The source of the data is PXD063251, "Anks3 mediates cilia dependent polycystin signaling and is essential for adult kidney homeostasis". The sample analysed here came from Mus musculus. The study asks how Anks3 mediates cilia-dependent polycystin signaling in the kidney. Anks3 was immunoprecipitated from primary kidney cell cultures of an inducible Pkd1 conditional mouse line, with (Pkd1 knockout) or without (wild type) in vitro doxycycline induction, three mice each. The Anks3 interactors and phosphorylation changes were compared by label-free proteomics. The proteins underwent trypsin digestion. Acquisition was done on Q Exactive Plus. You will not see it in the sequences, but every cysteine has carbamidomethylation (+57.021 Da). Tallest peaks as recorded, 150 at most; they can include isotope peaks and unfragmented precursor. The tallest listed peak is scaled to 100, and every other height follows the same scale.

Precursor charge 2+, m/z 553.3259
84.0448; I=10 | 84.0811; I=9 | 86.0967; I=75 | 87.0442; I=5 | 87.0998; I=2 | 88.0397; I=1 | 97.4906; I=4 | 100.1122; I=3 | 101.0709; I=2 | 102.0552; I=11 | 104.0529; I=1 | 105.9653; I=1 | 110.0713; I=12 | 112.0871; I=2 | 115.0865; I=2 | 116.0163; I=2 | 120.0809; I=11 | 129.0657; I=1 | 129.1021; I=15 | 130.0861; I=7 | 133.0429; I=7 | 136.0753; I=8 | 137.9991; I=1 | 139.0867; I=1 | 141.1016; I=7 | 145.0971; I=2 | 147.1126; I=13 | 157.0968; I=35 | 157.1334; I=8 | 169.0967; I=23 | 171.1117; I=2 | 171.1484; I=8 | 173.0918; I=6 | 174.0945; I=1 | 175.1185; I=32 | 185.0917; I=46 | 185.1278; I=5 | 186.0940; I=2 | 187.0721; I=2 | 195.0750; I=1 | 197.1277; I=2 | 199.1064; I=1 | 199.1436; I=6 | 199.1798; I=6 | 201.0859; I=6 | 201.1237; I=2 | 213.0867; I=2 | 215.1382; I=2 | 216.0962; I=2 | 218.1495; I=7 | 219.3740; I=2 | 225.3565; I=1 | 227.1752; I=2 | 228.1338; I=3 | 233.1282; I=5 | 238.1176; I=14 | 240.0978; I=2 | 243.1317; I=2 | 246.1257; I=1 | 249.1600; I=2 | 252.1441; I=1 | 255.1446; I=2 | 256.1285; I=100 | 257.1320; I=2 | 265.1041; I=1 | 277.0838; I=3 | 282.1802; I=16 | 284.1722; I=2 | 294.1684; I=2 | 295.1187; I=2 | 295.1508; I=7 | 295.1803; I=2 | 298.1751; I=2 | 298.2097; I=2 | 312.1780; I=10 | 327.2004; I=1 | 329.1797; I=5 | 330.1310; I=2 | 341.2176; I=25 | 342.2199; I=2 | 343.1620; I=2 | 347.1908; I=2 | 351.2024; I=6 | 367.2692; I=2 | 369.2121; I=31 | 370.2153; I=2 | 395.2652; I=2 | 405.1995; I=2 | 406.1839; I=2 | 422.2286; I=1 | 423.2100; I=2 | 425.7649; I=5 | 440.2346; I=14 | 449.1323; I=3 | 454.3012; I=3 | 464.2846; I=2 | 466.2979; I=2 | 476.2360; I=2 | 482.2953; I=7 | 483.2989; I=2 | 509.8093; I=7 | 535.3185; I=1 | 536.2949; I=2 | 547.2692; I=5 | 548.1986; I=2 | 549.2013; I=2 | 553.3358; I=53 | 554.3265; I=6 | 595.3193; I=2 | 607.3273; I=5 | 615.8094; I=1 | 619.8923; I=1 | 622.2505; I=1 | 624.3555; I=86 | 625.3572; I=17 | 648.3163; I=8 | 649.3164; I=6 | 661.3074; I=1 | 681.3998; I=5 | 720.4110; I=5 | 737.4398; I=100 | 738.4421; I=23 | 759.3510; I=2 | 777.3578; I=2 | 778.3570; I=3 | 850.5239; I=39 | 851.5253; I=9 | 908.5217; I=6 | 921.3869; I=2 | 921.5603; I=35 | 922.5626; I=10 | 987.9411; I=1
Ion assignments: y1 +R (175.1185) | y2 +H (312.1780) | y3 +Q (440.2346) | y5 +AI (624.3555) | y6 +L (737.4398) | y7 +L (850.5239) | y7 2+ (425.7649) | y8 +A (921.5603) | y9 2+ +P (509.8093) | b2 +SP (185.0917) | b3 +A (256.1285) | b4 +L (369.2121) | b5 +L (482.2953) | y2-H2O (294.1684) | y2-NH3 (295.1508) | y3-NH3 (423.2100) | y4-NH3 (536.2949) | y5-NH3 (607.3273) | y6-NH3 (720.4110) | b3-H2O (238.1176) | b4-H2O (351.2024) | b5-H2O (464.2846) | b6-H2O (535.3185) | a2 (157.0968) | a3 (228.1338) | a4 (341.2176) | a5 (454.3012) | int. PA-CO (141.1016) | int. AL-CO (157.1334) | int. PA (169.0967) | int. AL (185.1278) | int. LL-CO (199.1798) | int. LL (227.1752) | int. PAL (282.1802) | int. ALL (298.2097) | int. PALL (395.2652) | int. PALLA (466.2979) | immonium Q-NH3 (84.0448) | immonium L/I (86.0967) | immonium Q (101.0709) | immonium H (110.0713) | immonium R-NH3 (112.0871) | immonium L/I iso1 (87.0998) | b2 iso1 (186.0940) | b3 iso1 (257.1320) | a4 iso1 (342.2199) | b4 iso1 (370.2153) | b5 iso1 (483.2989) | y5 iso1 (625.3572) | y6 iso1 (738.4421) | y7 iso1 (851.5253) | y8 iso1 (922.5626)
Possible identities:
1. SPALLAIQHR - very high
Modified residues: none; Elemental formula: C49H84N16O13; Precursor error: -2.8 ppm; Explained intensity: 73%; Cleavages seen: 8 of 9; Protein match: WD repeat and coiled-coil-containing protein (Wdcp, Q6NV72)
Probably mixed in: M(+15.99)EDGVGCLETAEEAK/3 at m/z 552.24, with y1 (147.1126) | y2 (218.1495) | b2 (277.0838) | y3 (347.1908) | b4 (449.1323) | y4 (476.2360) | y5 (547.2692) | b5 (548.1986) | y6 (648.3163) | y7 (777.3578)